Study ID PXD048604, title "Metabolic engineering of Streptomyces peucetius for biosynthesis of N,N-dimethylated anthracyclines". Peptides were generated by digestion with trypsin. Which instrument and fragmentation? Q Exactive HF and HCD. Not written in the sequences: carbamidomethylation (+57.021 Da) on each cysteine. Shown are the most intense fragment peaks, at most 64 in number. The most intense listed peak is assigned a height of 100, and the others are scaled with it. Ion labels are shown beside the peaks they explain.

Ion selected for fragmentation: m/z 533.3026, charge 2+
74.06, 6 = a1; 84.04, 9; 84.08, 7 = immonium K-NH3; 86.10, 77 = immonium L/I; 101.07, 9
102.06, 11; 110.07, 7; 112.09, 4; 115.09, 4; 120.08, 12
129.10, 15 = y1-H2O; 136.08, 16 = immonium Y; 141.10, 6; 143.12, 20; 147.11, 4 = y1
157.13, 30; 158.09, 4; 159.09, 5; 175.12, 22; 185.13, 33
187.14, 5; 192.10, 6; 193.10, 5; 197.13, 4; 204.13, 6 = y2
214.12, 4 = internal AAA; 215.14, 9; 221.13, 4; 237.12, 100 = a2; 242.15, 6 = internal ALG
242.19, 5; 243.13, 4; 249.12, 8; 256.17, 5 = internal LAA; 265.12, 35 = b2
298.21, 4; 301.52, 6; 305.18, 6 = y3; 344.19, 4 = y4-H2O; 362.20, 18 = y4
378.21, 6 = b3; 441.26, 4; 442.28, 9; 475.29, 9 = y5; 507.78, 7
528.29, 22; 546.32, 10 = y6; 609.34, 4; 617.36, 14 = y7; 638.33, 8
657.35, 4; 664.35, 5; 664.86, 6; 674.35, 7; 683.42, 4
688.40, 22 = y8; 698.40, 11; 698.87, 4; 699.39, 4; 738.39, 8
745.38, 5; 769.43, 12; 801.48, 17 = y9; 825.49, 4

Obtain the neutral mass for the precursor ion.
In daltons, 1064.591, from (m/z − 1.00728) × 2.

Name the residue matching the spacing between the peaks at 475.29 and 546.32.
The match is alanine (A): gap 71.03, residue mass 71.04.

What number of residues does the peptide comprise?
The peptide has 11 residues.

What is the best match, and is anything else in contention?
TYLAAALGTGK (confidence 0.99)
Likely co-fragmented peptide: ALLAGIPQQR (2+), giving 175.12 (y1); 185.13 (b2); 298.21 (b3); 528.29 (y4); 698.40 (y6); 769.43 (y7)